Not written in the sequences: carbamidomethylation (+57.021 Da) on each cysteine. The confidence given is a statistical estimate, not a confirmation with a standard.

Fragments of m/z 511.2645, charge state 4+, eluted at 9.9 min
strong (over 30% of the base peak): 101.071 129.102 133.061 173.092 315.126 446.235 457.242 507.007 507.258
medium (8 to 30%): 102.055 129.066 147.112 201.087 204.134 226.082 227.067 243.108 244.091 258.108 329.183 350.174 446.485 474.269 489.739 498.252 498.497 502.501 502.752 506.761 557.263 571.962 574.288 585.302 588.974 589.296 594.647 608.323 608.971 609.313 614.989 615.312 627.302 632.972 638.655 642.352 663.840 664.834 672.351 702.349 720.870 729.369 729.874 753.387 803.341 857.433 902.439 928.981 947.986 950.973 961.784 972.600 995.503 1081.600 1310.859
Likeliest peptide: KAEGAQNQGKKAEGAQNQGK
How sure: 0.99
Other possibilities: nothing close
PTMs: none; Monoisotopic mass: 2041.0301 Da; Precursor mass error: -0.6 ppm; Intensity explained: 50%; Bonds covered: 13 of 19; Protein match: Ribosome-binding protein 1 (RRBP1, Q9P2E9); Organism: Homo sapiens; Precursor neutral mass: 2041.029 Da
Peak labels: 101.071 [immonium Q] | 102.055 [immonium E] | 129.102 [y1-H2O] | 147.112 [y1] | 204.134 [y2] | 258.108 [int. AEG] | 329.183 [b3] | 350.174 [b7++] | 446.235 [y4] | 457.242 [b5] | 498.252 [b10-NH3++] | 506.761 [b10++] | 507.007 [precursor-NH3++++] | 507.258 [y10-NH3++] | 557.263 [y5-NH3] | 571.962 [y17+++] | 574.288 [y5] | 585.302 [b6] | 608.323 [y12++] | 638.655 [y19+++] | 663.840 [y13-NH3++] | 672.351 [y13++] | 702.349 [y7] | 720.870 [y14-NH3++] | 729.369 [y14++] | 729.874 [y14++ isotope] | 857.433 [y17++] | 902.439 [y9] | 995.503 [b10-NH3]

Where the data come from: The biological material was derived from Homo sapiens. Protease used: trypsin. Fragmentation by HCD.